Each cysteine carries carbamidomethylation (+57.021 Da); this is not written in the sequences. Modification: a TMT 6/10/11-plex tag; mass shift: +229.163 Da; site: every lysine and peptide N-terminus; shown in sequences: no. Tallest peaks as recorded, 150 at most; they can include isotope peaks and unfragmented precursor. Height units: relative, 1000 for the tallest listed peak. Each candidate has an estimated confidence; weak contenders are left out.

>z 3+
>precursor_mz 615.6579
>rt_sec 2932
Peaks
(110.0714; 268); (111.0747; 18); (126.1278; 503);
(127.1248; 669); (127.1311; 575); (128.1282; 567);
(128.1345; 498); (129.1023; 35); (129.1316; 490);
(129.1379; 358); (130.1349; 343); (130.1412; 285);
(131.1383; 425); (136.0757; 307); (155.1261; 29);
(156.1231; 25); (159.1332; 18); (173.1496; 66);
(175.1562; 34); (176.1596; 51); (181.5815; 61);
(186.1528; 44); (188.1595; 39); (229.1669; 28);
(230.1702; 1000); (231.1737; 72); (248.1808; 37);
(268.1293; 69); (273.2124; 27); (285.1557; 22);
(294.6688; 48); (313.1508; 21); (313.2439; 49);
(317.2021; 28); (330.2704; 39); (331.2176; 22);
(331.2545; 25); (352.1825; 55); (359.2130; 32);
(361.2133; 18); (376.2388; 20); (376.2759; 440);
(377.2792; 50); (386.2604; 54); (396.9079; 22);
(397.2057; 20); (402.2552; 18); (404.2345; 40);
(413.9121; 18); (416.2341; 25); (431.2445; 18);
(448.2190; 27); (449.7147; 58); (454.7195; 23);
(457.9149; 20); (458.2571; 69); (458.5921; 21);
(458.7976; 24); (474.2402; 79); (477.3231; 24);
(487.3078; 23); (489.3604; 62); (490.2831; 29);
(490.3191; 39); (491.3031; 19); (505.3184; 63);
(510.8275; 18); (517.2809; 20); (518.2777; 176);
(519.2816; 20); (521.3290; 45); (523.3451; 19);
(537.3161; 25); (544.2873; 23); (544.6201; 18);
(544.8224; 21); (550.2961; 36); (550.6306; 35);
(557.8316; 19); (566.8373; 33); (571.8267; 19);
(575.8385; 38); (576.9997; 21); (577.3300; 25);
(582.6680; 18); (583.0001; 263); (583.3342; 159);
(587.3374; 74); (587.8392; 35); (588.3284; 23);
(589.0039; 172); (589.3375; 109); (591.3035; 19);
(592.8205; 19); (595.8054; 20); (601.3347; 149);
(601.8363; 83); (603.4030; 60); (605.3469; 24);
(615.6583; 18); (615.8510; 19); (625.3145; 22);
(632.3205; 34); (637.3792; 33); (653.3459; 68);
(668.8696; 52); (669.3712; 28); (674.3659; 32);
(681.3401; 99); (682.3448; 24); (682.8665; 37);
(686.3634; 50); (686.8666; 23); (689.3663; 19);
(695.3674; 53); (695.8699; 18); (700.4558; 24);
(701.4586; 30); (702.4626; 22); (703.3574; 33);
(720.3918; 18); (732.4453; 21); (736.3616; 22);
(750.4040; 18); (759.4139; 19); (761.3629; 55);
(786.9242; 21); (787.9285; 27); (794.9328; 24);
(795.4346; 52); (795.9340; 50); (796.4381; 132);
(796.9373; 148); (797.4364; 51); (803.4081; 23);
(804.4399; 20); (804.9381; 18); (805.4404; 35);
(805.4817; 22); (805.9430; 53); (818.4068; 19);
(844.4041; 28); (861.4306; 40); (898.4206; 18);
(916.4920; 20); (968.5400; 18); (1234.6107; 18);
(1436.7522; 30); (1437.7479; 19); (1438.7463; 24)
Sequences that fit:
  EDKLES(+79.97)NDK, 0.99
Chemical formula: C67[13C]12H133N15[15N]3O29P
Monoisotopic mass: 1843.9537 Da
From protein: Uncharacterized protein (PF3D7_1034500, Q8IJ65)
Protein's organism: Plasmodium falciparum
Order not fixed by the main ion series: K3-E5
Peak annotations: cleaved tag at 230.17, reporter at 127.12, reporter at 127.13, reporter at 128.13, reporter at 126.13, reporter at 128.13, reporter at 129.13, y(1)+ at 376.28, reporter at 131.14, reporter at 129.14, reporter at 130.13, reporter at 130.14, prec-H3PO4+++ at 583.00, prec-H3PO4+++ M+1 at 583.33, b(2)+ at 474.24, y(3)-H2O+ at 587.34, cleaved tag M+1 at 231.17, y(7)++ at 686.36, y(1)+ M+1 at 377.28, y(7)-H3PO4++ at 637.38, y(4)-H3PO4+ at 674.37, b(1)+ at 359.21, b(5)++ at 537.32, y(3)+ at 605.35, y(7)++ M+1 at 686.87, y(5)-H3PO4+ at 803.41, a(1)+ at 331.22, y(6)-H3PO4+ at 916.49, y(7)+++ at 457.91, b(6)-H3PO4++ at 571.83, y(2)+ at 491.30, prec+++ at 615.66

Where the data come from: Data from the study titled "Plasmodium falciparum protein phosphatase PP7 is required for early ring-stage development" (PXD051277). In terms of species, the sample is from Plasmodium falciparum 3D7. The study examines the role of the calcium-dependent phosphatase PP7 in asexual blood-stage Plasmodium falciparum using a rapamycin-inducible DiCre gene disruption line. Schizonts from vehicle (DMSO) and rapamycin-treated PP7-HA:loxP parasites (five replicates each) were pooled into one TMT10plex set for phosphoproteomics, so each run mixes both conditions. Conditions of this sample: strain: 3D7 DiCre PP7-HA:loxP; material: schizonts (saponin-lysed parasite pellet); medium: RPMI 1640 with Albumax II in human erythrocytes; extract: SMOAC phosphopeptide enrichment, basic reversed-phase fractionation; tmt channels: vehicle (DMSO) vs rapamycin-induced PP7 disruption, 5 each; fraction: fraction 4. Protein digestion was performed with trypsin. Spectra from Orbitrap Eclipse, fragmentation method HCD.